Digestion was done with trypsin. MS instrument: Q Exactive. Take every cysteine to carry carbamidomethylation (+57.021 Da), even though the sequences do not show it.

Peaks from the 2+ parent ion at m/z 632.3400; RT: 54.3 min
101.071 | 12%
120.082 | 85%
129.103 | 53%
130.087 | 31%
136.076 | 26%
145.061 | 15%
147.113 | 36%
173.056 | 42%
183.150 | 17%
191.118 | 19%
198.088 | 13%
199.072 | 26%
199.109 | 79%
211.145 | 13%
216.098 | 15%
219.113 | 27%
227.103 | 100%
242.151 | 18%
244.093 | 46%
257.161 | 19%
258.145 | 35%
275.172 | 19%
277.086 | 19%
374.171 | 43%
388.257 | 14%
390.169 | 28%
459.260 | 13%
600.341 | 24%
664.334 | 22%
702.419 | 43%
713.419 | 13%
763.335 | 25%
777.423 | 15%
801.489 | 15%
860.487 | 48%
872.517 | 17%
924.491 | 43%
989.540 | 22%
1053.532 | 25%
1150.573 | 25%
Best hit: IPEFIM[Oxidation]EIQK (near certain, 99%)
PTMs: oxidation on M6
Elemental formula: C58H94N12O17S
Monoisotopic mass: 1262.6581 Da
Matched intensity: 54%
Bonds covered: 7 of 9
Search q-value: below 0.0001
Source protein: NADPH-dependent glutamate synthase (sudA, A0A0B7GTF1)
Measured neutral mass: 1262.665 Da
Stretches of unproven order: I1-P2, M6-E7
Labelled peaks:
101.071 | 12% Q immonium
120.082 | 85% F immonium
129.103 | 53% y1-H2O+
130.087 | 31% y1-NH3+
136.076 | 26% ?
145.061 | 15% ?
147.113 | 36% y1+
173.056 | 42% ?
183.150 | 17% a2+
191.118 | 19% ?
198.088 | 13% ?
199.072 | 26% ?
199.109 | 79% ?
211.145 | 13% b2+
216.098 | 15% ?
219.113 | 27% ?
227.103 | 100% ?
242.151 | 18% ?
244.093 | 46% ?
257.161 | 19% y2-H2O+
258.145 | 35% y2-NH3+
275.172 | 19% y2+
277.086 | 19% ?
374.171 | 43% internal PEF
388.257 | 14% y3+
390.169 | 28% internal IM[Oxidation]E
459.260 | 13% ?
600.341 | 24% b5+
664.334 | 22% y5+
702.419 | 43% ?
713.419 | 13% y6-CH4SO+
763.335 | 25% internal PEFIM[Oxidation]E
777.423 | 15% y6+
801.489 | 15% ?
860.487 | 48% y7-CH4SO+
872.517 | 17% ?
924.491 | 43% y7+
989.540 | 22% y8-CH4SO+
1053.532 | 25% y8+
1150.573 | 25% ?